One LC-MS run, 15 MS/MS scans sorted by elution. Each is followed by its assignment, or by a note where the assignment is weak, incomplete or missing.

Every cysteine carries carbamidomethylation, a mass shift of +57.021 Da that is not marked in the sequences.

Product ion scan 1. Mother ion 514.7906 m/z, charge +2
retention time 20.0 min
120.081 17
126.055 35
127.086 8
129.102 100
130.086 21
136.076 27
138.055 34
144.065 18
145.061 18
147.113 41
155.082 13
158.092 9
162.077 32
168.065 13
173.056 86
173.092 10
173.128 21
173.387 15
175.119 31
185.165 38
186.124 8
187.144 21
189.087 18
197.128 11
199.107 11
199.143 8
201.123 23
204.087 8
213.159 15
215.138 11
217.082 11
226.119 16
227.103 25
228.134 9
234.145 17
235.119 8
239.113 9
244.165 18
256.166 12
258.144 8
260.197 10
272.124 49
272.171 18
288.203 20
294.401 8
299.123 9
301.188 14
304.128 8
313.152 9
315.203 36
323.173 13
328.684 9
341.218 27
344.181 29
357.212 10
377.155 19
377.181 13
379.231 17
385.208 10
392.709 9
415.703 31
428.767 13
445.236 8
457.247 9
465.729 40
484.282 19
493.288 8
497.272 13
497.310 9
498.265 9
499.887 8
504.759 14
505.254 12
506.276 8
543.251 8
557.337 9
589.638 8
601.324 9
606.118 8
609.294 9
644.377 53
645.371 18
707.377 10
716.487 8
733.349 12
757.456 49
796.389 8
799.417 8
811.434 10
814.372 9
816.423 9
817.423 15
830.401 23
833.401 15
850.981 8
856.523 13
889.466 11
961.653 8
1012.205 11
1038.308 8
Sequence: [Carbamyl]-EVLSNKPAK
Reliability: probable
Chemical formula: C44H77N13O15
Peak identities: [(129.102, "y1-H2O"), (130.086, "y1-NH3"), (145.061, "a1"), (147.113, "y1"), (173.056, "b1"), (201.123, "y2-NH3"), (272.124, "b2"), (315.203, "y3"), (357.212, "a3"), (379.231, "y7++"), (385.208, "b3"), (428.767, "y8++"), (506.276, "precursor-NH3++"), (557.337, "y5"), (644.377, "y6"), (757.456, "y7"), (811.434, "b7"), (856.523, "y8")]

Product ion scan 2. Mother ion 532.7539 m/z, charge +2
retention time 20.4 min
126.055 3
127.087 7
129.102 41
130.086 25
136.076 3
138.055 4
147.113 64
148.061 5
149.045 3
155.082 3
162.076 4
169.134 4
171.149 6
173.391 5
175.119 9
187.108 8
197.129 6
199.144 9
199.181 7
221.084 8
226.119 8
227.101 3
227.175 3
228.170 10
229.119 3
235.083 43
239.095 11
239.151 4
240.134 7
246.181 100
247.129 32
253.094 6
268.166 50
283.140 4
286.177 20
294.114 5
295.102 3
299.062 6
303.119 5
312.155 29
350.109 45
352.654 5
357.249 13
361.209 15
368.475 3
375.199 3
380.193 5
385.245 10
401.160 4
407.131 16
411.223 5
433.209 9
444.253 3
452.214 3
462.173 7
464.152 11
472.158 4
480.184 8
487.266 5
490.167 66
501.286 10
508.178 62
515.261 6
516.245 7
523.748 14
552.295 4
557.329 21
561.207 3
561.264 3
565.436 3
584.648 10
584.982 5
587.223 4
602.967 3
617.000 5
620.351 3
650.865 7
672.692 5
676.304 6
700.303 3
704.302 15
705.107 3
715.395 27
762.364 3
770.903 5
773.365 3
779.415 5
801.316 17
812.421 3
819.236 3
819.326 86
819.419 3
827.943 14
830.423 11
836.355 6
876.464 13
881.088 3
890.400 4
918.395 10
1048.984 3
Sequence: HD[Dehydrated]DGTPVDVK
Reliability: probable
Chemical formula: C45H69N13O17
Peak identities: [(129.102, "y1-H2O"), (130.086, "y1-NH3"), (147.113, "y1"), (169.134, "PV-CO internal"), (197.129, "PV internal"), (228.170, "y2-H2O"), (235.083, "b2"), (246.181, "y2"), (294.114, "b6-H2O++"), (303.119, "b6++"), (312.155, "PVD internal"), (350.109, "b3"), (352.654, "b7++"), (361.209, "y3"), (401.160, "b8-H2O++"), (407.131, "b4"), (411.223, "PVDV internal"), (480.184, "a5"), (490.167, "b5-H2O"), (508.178, "b5"), (523.748, "precursor-H2O++"), (557.329, "y5"), (587.223, "b6-H2O"), (676.304, "a7"), (704.302, "b7"), (715.395, "y7"), (801.316, "b8-H2O"), (812.421, "y8-H2O"), (819.326, "b8"), (830.423, "y8"), (890.400, "a9"), (918.395, "b9")]

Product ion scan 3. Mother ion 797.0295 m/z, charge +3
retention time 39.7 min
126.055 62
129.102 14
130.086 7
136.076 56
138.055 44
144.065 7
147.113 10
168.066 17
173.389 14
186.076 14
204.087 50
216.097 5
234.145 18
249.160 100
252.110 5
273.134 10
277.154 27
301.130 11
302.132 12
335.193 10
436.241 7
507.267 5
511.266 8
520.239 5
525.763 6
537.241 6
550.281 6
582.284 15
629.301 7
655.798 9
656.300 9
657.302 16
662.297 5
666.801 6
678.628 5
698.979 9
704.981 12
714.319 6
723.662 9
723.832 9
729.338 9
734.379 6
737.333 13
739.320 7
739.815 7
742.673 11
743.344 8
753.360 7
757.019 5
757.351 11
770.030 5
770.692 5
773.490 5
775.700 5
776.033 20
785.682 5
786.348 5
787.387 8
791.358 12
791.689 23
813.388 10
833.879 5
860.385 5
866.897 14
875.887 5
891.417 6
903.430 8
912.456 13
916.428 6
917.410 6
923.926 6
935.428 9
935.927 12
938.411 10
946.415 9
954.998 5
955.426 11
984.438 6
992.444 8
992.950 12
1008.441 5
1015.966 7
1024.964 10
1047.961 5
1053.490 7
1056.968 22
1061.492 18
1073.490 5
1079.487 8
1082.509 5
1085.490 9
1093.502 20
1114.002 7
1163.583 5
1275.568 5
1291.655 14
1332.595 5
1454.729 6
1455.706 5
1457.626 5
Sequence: YIENHGVVHNM[Oxidation]YYN[HexNAc]TTSK
Reliability: favoured
Also possible: YIENHGVVHNM[Oxidation]YYNT[HexNAc]TSK - outside chance
Peak identities for the first candidate: [(129.102, "y1-H2O"), (130.086, "y1-NH3"), (136.076, "immonium Y"), (147.113, "y1"), (234.145, "y2"), (249.160, "a2"), (277.154, "b2"), (335.193, "y3"), (436.241, "y4"), (520.239, "b4"), (582.284, "b10++"), (629.301, "a5"), (655.798, "b11++"), (656.300, "b11++ isotope"), (657.302, "b5"), (704.981, "y16+++"), (714.319, "b6"), (737.333, "b12++"), (739.320, "y10++"), (739.815, "y10++ isotope"), (742.673, "y17+++"), (753.360, "y5"), (775.700, "precursor-CH4SO+++"), (791.358, "precursor-NH3+++"), (791.689, "precursor-NH3+++ isotope"), (813.388, "b7"), (866.897, "y13++"), (903.430, "y14-CH4SO++"), (912.456, "b8"), (916.428, "y6"), (935.428, "y14++"), (935.927, "y14++ isotope"), (992.444, "y15++"), (992.950, "y15++ isotope"), (1024.964, "y16-CH4SO++"), (1047.961, "y16-H2O++"), (1056.968, "y16++"), (1079.487, "y7")]

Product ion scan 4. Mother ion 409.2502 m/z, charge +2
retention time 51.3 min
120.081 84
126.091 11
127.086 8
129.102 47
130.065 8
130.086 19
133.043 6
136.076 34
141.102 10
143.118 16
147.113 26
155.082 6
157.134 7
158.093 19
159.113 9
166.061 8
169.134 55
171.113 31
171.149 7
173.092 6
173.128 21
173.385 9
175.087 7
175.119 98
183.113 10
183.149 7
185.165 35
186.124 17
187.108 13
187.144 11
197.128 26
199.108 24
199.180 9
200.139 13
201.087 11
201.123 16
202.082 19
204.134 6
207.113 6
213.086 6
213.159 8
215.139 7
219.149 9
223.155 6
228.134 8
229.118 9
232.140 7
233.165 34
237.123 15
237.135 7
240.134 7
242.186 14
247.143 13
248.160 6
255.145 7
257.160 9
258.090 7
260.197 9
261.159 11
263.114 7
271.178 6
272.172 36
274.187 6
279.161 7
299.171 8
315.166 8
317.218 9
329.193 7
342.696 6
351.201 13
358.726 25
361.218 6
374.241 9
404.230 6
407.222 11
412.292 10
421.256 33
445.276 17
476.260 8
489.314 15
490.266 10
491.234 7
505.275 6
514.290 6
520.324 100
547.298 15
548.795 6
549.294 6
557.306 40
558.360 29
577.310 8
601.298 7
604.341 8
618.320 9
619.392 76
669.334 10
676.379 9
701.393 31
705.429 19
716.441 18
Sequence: TPVVFVR
Reliability: secure
Chemical formula: C39H64N10O9
Peak identities: [(120.081, "immonium F"), (158.093, "y1-NH3"), (171.113, "a2"), (175.119, "y1"), (199.108, "b2"), (257.160, "y2-NH3"), (274.187, "y2"), (358.726, "y6++"), (404.230, "y3-NH3"), (421.256, "y3"), (520.324, "y4"), (619.392, "y5"), (716.441, "y6")]

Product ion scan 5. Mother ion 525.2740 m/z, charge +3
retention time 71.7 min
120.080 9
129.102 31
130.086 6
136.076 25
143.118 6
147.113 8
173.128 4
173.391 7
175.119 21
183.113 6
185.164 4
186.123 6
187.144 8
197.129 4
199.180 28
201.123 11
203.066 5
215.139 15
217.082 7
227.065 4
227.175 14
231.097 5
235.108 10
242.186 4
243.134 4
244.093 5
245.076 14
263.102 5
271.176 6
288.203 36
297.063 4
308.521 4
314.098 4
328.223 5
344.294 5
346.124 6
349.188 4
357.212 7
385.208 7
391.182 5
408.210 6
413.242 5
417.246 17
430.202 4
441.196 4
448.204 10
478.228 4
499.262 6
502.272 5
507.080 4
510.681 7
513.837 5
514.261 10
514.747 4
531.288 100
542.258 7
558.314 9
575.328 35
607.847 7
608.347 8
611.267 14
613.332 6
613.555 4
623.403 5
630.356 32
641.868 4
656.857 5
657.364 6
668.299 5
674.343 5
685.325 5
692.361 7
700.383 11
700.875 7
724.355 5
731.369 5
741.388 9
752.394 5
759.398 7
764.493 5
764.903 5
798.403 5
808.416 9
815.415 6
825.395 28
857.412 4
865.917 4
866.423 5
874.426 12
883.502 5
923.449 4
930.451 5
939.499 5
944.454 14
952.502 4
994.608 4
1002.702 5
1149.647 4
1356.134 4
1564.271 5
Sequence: VK[Methyl]DLSEEEVNEIR
Reliability: uncertain
Also possible: VKD[Methyl]LSEEEVNEIR - uncertain
Peak identities for the first candidate: [(175.119, "y1"), (242.186, "b2"), (271.176, "y2-NH3"), (288.203, "y2"), (346.124, "SEE internal"), (357.212, "b3"), (408.210, "b7++"), (417.246, "y3"), (514.261, "y4-NH3"), (531.288, "y4"), (613.332, "y5-NH3"), (630.356, "y5"), (741.388, "y6-H2O"), (759.398, "y6"), (815.415, "b7"), (944.454, "b8")]

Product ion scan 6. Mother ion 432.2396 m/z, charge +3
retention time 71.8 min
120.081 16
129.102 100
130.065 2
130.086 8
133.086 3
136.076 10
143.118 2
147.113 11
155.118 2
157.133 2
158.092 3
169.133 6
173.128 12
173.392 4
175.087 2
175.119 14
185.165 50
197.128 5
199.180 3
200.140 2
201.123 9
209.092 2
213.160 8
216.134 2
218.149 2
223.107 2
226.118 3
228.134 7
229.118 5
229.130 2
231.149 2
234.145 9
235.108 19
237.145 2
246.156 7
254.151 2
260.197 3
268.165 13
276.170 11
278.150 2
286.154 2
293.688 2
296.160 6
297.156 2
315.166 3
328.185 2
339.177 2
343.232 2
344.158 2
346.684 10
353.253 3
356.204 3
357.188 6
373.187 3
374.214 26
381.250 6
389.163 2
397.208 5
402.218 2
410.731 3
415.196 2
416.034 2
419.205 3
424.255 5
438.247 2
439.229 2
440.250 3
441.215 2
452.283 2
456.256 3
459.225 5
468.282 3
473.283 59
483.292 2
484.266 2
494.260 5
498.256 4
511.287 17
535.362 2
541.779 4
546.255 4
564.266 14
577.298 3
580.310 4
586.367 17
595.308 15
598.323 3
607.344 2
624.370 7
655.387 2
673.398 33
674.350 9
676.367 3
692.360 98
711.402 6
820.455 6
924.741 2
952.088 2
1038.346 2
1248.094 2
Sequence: VLDITEKIVAR plus a calcium ion in place of two protons (+37.947 Da), site not determined
Reliability: uncertain
Peak identities: [(158.092, "y1-NH3"), (175.119, "y1"), (185.165, "a2"), (213.160, "b2"), (229.130, "y2-NH3"), (246.156, "y2"), (328.185, "b3"), (419.205, "b7++"), (484.266, "y8++"), (541.779, "y9++"), (598.323, "y10++")]

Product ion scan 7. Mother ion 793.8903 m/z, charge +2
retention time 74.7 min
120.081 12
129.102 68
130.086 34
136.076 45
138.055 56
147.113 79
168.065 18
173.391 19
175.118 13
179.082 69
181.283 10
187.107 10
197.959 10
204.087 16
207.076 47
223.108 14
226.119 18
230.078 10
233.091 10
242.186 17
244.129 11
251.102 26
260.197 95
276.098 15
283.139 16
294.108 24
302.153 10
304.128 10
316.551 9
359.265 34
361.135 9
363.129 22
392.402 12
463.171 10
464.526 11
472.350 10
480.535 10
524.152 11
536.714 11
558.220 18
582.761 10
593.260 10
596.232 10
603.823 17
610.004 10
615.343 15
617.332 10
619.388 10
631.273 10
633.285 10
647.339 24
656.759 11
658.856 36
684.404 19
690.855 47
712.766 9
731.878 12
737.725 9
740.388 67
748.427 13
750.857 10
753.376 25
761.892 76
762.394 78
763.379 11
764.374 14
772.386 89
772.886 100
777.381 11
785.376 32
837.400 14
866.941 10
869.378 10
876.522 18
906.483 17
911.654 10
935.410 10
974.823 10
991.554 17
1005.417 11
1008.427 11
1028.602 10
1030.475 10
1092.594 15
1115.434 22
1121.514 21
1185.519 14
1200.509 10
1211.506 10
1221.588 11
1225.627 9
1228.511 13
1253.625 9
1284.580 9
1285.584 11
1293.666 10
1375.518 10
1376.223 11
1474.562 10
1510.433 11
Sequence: [Carbamyl]-YSSNTDKEM[Oxidation]IVLK
Reliability: probable
Chemical formula: C67H111N17O25S
Peak identities: [(129.102, "y1-H2O"), (130.086, "y1-NH3"), (136.076, "immonium Y"), (147.113, "y1"), (179.082, "a1"), (207.076, "b1"), (242.186, "y2-H2O"), (260.197, "y2"), (276.098, "b2-H2O"), (294.108, "b2"), (359.265, "y3"), (363.129, "b3-H2O"), (472.350, "y4"), (558.220, "b9++"), (596.232, "b5"), (603.823, "y10++"), (615.343, "y11-CH4SO++"), (619.388, "y5"), (647.339, "y11++"), (658.856, "y12-CH4SO++"), (690.855, "y12++"), (748.427, "y6"), (761.892, "precursor-CH4SO++"), (762.394, "precursor-CH4SO++ isotope"), (785.376, "precursor-NH3++"), (876.522, "y7"), (991.554, "y8"), (1028.602, "y9-CH4SO"), (1092.594, "y9"), (1115.434, "b9"), (1228.511, "b10"), (1293.666, "y11")]

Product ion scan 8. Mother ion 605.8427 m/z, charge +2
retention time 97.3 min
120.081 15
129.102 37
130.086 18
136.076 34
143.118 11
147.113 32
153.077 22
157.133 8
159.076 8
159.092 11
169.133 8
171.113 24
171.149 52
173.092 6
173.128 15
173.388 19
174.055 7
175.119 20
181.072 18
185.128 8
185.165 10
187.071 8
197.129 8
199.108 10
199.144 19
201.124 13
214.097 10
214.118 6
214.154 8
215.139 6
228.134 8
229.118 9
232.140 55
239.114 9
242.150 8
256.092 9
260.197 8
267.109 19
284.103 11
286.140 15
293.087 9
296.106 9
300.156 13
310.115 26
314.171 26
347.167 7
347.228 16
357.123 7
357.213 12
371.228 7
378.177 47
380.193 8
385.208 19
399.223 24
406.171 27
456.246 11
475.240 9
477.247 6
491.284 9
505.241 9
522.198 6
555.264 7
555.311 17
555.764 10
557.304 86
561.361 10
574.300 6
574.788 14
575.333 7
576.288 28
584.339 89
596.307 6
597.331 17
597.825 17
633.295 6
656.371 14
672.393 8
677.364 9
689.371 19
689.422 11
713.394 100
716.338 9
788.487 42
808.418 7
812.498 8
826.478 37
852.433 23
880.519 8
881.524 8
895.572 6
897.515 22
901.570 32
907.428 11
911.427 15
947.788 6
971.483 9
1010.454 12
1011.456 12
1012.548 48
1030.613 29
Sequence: no peptide assigned

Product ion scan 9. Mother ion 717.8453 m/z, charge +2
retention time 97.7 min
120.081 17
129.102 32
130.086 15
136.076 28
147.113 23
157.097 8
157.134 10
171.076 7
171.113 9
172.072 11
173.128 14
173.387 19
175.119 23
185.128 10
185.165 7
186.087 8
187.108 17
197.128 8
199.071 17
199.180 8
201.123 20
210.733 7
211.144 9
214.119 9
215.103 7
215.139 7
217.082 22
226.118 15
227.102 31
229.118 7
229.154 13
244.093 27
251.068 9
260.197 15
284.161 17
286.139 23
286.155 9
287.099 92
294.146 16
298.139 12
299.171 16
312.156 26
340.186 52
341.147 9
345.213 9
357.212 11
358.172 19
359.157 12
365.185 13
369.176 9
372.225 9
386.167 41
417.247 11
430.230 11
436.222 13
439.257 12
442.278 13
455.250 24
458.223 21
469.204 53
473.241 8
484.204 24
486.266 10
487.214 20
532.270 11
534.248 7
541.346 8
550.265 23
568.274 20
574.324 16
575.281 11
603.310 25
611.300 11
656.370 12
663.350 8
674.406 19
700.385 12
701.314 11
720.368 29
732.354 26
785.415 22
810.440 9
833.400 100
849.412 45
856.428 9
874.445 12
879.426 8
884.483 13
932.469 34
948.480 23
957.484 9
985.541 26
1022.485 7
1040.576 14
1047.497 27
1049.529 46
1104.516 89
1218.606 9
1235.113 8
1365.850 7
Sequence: ESIGDVTEADLER isolated at M+1
Reliability: secure
Chemical formula: C58H96N16O26
Peak identities: [(175.119, "y1"), (199.071, "b2-H2O"), (217.082, "b2"), (286.139, "IGD internal"), (312.156, "b3-H2O"), (369.176, "b4-H2O"), (417.247, "y3"), (458.223, "y8-NH3++"), (484.204, "b5-H2O"), (532.270, "y4"), (603.310, "y5"), (732.354, "y6"), (833.400, "y7"), (932.469, "y8"), (1047.497, "y9"), (1104.516, "y10")]

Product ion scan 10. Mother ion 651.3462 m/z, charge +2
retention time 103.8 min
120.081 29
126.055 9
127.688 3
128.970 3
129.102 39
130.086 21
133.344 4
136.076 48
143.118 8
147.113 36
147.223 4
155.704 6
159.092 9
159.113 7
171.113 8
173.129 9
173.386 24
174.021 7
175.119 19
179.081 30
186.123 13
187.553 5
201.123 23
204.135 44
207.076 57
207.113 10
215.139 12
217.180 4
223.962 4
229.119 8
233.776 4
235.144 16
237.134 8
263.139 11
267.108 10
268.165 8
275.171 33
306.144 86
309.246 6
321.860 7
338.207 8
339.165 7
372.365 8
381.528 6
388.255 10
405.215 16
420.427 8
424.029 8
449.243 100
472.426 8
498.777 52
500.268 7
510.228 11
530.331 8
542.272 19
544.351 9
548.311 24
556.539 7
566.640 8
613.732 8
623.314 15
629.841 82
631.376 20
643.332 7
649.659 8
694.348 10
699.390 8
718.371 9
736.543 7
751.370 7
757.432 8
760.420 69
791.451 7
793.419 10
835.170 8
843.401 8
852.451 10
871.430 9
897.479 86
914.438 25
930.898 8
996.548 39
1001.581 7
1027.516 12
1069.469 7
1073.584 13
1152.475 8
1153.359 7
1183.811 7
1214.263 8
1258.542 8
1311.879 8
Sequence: [Carbamyl]-YVVHETAALAGK
Reliability: probable
Chemical formula: C58H92N16O18
Peak identities: [(129.102, "y1-H2O"), (130.086, "y1-NH3"), (136.076, "immonium Y"), (147.113, "y1"), (179.081, "a1"), (186.123, "y2-H2O"), (204.135, "y2"), (207.076, "b1"), (237.134, "VH internal"), (267.108, "HE internal"), (275.171, "y3"), (306.144, "b2"), (388.255, "y4"), (405.215, "b3"), (449.243, "y9++"), (498.777, "y10++"), (530.331, "y6"), (542.272, "b4"), (548.311, "y11++"), (631.376, "y7"), (760.420, "y8"), (843.401, "b7"), (897.479, "y9"), (914.438, "b8"), (996.548, "y10"), (1027.516, "b9")]

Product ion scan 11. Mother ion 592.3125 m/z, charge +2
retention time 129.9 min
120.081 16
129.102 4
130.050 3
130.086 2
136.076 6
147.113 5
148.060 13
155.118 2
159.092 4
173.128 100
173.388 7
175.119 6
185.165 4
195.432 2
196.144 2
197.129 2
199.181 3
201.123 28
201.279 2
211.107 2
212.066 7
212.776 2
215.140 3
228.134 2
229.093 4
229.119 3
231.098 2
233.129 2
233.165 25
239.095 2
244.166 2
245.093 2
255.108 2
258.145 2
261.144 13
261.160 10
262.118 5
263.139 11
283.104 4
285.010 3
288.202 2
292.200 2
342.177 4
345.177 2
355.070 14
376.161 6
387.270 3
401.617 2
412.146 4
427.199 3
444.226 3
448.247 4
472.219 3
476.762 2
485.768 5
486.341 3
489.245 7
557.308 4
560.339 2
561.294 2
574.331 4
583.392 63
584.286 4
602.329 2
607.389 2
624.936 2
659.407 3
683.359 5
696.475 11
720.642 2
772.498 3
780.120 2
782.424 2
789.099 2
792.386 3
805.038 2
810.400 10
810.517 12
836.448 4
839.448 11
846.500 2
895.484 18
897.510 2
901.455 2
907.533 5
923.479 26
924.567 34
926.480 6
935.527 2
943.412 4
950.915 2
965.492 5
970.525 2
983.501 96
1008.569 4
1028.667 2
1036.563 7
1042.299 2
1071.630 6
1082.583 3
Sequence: none found

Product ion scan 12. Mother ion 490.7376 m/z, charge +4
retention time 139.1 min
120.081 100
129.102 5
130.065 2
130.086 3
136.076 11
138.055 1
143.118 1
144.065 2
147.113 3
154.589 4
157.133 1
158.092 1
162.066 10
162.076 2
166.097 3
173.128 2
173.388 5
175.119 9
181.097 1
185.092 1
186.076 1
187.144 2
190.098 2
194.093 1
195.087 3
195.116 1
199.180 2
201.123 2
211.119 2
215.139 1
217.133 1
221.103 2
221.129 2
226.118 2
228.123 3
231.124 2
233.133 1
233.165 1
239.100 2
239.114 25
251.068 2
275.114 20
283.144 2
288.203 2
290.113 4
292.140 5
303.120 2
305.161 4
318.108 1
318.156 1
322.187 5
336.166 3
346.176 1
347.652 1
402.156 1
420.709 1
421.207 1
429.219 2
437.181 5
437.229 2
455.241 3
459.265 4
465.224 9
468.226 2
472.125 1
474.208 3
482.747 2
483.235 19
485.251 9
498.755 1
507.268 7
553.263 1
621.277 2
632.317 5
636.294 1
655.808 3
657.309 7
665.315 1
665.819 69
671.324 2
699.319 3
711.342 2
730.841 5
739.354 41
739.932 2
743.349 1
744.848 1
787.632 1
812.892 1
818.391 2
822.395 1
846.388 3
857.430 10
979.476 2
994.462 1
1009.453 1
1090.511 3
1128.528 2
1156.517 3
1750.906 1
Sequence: unknown

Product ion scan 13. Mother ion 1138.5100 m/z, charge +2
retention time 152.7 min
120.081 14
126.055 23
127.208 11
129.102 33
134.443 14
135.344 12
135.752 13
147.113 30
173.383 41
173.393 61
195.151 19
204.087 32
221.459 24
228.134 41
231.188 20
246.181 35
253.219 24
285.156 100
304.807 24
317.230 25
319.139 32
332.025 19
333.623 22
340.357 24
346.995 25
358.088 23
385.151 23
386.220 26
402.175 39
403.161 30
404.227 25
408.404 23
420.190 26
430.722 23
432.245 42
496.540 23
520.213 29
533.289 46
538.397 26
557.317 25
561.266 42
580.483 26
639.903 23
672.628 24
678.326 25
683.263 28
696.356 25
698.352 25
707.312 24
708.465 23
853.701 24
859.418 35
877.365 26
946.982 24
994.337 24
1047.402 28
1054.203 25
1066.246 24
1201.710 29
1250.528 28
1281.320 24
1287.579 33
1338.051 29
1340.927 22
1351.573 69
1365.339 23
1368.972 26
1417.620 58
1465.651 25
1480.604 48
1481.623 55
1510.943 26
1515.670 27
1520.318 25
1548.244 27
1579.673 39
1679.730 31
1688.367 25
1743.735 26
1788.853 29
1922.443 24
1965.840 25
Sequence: INGFTYVETEM[Oxidation]DYYTGEVK isolated at M+1
Reliability: secure
Chemical formula: C102H147N21O36S
Peak identities: [(120.081, "immonium F"), (129.102, "y1-H2O"), (147.113, "y1"), (228.134, "b2"), (246.181, "y2"), (285.156, "b3"), (319.139, "NGF internal"), (420.190, "NGFT internal"), (432.245, "y4"), (533.289, "y5"), (678.326, "b6-H2O"), (696.356, "y6"), (859.418, "y7"), (1250.528, "y10"), (1287.579, "y11-CH4SO"), (1351.573, "y11"), (1480.604, "y12"), (1515.670, "b13-CH4SO"), (1579.673, "b13"), (1965.840, "b17-CH4SO")]

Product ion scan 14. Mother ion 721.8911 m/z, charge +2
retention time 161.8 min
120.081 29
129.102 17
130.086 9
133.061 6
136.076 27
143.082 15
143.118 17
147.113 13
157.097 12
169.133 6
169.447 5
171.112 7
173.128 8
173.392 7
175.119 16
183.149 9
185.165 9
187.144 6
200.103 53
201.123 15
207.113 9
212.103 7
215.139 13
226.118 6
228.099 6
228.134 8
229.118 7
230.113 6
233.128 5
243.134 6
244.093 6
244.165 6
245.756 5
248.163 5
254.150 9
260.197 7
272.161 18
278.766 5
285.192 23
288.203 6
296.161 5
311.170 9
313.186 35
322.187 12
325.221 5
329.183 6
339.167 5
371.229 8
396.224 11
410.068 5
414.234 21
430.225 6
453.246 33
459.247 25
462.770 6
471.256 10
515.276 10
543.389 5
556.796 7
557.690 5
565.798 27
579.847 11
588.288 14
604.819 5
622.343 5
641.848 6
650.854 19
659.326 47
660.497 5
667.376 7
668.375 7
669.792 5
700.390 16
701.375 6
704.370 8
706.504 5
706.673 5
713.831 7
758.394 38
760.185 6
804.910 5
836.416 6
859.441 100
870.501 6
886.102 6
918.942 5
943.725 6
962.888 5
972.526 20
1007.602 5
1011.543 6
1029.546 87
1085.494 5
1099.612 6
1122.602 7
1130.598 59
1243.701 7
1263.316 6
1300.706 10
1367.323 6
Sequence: [Carbamyl]-VGLTGLTVAEHFR
Reliability: probable
Chemical formula: C64H103N19O19
Peak identities: [(120.081, "immonium F"), (143.082, "b1"), (143.118, "GL-CO internal"), (171.112, "GL internal"), (173.128, "TV-CO internal"), (175.119, "y1"), (187.144, "LT-CO internal"), (200.103, "b2"), (201.123, "TV internal"), (215.139, "LT internal"), (254.150, "GLT-H2O internal"), (272.161, "GLT internal"), (285.192, "a3"), (313.186, "b3"), (322.187, "y2"), (329.183, "GLTG internal"), (371.229, "GLTV internal"), (396.224, "b4-H2O"), (414.234, "b4"), (430.225, "y7++"), (453.246, "b5-H2O"), (459.247, "y3"), (471.256, "b5"), (515.276, "y9++"), (556.796, "y10-H2O++"), (565.798, "y10++"), (588.288, "y4"), (622.343, "y11++"), (641.848, "y12-H2O++"), (650.854, "y12++"), (659.326, "y5"), (667.376, "b7-H2O"), (758.394, "y6"), (859.441, "y7"), (972.526, "y8"), (1011.543, "y9-H2O"), (1029.546, "y9"), (1130.598, "y10"), (1300.706, "y12")]

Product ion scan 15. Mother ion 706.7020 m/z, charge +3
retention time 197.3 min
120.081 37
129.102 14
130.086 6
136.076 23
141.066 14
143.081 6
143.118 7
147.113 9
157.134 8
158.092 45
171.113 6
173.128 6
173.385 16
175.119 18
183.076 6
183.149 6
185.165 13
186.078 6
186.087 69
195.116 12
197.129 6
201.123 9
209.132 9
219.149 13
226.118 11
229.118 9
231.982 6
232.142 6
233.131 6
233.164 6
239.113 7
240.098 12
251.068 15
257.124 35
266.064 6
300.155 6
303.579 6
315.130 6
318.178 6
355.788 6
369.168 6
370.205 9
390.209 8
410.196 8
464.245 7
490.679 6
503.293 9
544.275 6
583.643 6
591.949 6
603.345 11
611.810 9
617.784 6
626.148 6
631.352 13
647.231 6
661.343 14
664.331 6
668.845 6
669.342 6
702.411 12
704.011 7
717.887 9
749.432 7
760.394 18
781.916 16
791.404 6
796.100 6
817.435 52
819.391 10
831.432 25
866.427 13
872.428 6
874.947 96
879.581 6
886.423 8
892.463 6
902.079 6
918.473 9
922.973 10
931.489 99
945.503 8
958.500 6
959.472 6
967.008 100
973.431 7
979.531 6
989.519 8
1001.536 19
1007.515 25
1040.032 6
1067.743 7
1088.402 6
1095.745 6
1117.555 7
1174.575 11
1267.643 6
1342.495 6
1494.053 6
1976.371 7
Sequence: unidentified

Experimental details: Label-free metaproteomics of stool microbes from healthy volunteers and ulcerative colitis patients, run in parallel with 16S rRNA sequencing, to find proteins differing between the groups. A subset of samples was also enriched with a biotinylated fluorophosphonate probe to profile active serine hydrolases. Sample details: organism: human gut microbiota; material: fecal microbes (stool). The sample was digested using trypsin. MS2 spectra: HCD, acquired on Orbitrap Fusion.